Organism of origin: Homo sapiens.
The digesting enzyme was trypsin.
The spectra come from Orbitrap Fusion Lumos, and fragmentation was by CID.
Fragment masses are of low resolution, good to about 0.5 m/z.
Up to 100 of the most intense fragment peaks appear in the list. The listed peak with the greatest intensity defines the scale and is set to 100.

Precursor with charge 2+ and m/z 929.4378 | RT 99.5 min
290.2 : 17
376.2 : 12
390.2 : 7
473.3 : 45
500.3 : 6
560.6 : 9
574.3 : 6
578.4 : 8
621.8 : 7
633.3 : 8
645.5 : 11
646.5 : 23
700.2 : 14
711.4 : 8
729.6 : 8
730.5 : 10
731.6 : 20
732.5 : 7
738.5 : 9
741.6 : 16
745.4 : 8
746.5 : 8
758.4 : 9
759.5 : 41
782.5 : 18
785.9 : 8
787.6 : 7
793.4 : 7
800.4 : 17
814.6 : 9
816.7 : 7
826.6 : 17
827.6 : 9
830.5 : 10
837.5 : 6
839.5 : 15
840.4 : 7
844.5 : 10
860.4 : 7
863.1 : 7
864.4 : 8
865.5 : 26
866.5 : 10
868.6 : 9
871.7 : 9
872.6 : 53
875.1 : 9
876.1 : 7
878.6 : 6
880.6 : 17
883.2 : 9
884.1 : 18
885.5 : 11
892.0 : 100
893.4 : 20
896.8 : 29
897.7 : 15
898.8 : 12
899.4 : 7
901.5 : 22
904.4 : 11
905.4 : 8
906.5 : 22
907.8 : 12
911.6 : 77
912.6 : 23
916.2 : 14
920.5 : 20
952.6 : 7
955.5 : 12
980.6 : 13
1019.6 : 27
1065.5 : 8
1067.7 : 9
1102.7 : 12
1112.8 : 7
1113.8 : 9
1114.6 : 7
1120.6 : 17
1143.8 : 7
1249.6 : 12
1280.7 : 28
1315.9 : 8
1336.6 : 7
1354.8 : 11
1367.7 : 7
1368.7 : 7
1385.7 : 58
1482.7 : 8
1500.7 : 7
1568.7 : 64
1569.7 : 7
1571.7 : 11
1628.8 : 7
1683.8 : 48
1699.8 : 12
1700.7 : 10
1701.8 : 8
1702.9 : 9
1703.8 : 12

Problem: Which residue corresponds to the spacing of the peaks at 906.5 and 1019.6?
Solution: The match is leucine or isoleucine (L/I): gap 113.1, residue mass 113.1.

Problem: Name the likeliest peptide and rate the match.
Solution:
1. [TMT6plex]-GADC[Carbamidomethyl]C[Carbamidomethyl]LLTFSVDDR [99%]

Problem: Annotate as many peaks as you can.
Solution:
- b12, 1568.7
- y11, 1385.7
- b13, 1683.8
- b3, 473.3
- b7, 1019.6
- b6, 906.5
- precursor-18^2+, 920.5
- y2, 290.2
- b8, 1120.6
- y7, 839.5
- b8-18, 1102.7
- b9-18, 1249.6
- y13, 1571.7
- b10, 1354.8
- y6, 738.5
- y12-18, 1482.7
- b4, 633.3
- y9, 1065.5
- y11-18, 1367.7
- b5, 793.4
- y8, 952.6
- b10-18, 1336.6
- y12, 1500.7
- y7 isotope, 840.4
- b12 isotope, 1569.7
- y5-17, 574.3

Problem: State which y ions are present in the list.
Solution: y2, y6, y7, y8, y9, y11, y12 and y13.

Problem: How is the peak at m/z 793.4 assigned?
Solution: It is b5 at m/z 793.4: the first 5 residues (GADCC), charge 1+.

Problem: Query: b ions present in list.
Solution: b3, b4, b5, b6, b7, b8, b10, b12 and b13.

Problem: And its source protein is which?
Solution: Ras-related protein Rab-9B (RAB9B, Q9NP90), residues 79 to 92.